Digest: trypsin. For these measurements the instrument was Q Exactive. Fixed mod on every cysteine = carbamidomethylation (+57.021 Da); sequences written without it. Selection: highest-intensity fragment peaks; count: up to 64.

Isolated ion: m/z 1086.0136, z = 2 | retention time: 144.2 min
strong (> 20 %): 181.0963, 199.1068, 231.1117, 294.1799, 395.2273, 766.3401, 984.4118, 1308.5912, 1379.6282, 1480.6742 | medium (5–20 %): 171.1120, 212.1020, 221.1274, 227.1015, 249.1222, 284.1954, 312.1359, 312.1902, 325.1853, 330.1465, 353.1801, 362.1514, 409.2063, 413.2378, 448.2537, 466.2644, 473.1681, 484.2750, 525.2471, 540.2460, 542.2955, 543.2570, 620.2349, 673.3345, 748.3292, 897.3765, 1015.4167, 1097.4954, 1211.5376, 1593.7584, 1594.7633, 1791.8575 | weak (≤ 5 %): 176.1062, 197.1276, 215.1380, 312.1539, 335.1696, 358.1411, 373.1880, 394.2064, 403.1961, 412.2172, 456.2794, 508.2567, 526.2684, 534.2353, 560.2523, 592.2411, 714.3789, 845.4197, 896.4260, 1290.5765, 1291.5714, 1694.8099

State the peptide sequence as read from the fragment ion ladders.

The precursor ion (m/z 1086.0136, charge 2+) has a neutral mass of 2170.013 Da.

Starting from water plus a proton (19.018), the y series reads from the C-terminus:
y2 294.1799: +275.1621 = a gap that may be F + K (this step gives no order)
y3 409.2063: +115.0264 = D
y4 540.2460: +131.0397 = M
y6 766.3401: +226.0941 = a gap that may be E + P (this step gives no order)
y7 897.3765: +131.0364 = M
y8 984.4118: +87.0353 = S
y9 1097.4954: +113.0836 = L/I
y10 1211.5376: +114.0422 = N
y11 1308.5912: +97.0536 = P
y12 1379.6282: +71.0370 = A
y13 1480.6742: +101.0460 = T
y14 1593.7584: +113.0842 = L/I
y15 1694.8099: +101.0515 = T
y16 1791.8575: +97.0476 = P
Mass difference, last y ion to MH+: 379.16 = a gap (residues unknown)

Partial sequence: {379.16}PTLTAPNLSM{226.0941}MD{275.1621}. I and L are not distinguished.

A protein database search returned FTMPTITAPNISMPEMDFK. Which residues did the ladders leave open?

379.16 = FTM (calculated 379.157)
226.0941 = PE (calculated 226.095)
275.1621 = FK (calculated 275.163)
Total: 2170.015 Da calculated, 2170.013 Da from the precursor.

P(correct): 99%
Explained peaks: internal-PT-CO (171.1120), internal-PT-H2O (181.0963), internal-TI-H2O (197.1276), internal-PT (199.1068), internal-PN (212.1020), internal-TI (215.1380), a(2) (221.1274), internal-PE (227.1015), b(2)-H2O (231.1117), b(2) (249.1222), y(2) (294.1799), internal-TMP-H2O (312.1359), internal-PTI (312.1902), internal-PNI (325.1853), internal-TMP (330.1465), internal-MPE (358.1411), b(3)-H2O (362.1514), y(3) (409.2063), internal-PNIS (412.2172), internal-PTIT (413.2378), internal-PEMD (473.1681), internal-PTITA (484.2750), y(4) (540.2460), internal-PNISM (543.2570), b(5)-H2O (560.2523), internal-PEMDF (620.2349), b(6)-H2O (673.3345), y(6)-H2O (748.3292), y(6) (766.3401), b(8)-H2O (845.4197), y(16)²⁺ (896.4260), y(7) (897.3765), y(8) (984.4118), y(9) (1097.4954), y(10) (1211.5376), y(11)-H2O (1290.5765), y(11)-NH3 (1291.5714), y(11) (1308.5912), y(12) (1379.6282), y(13) (1480.6742), y(14) (1593.7584), y(14) isotope (1594.7633), y(15) (1694.8099), y(16) (1791.8575)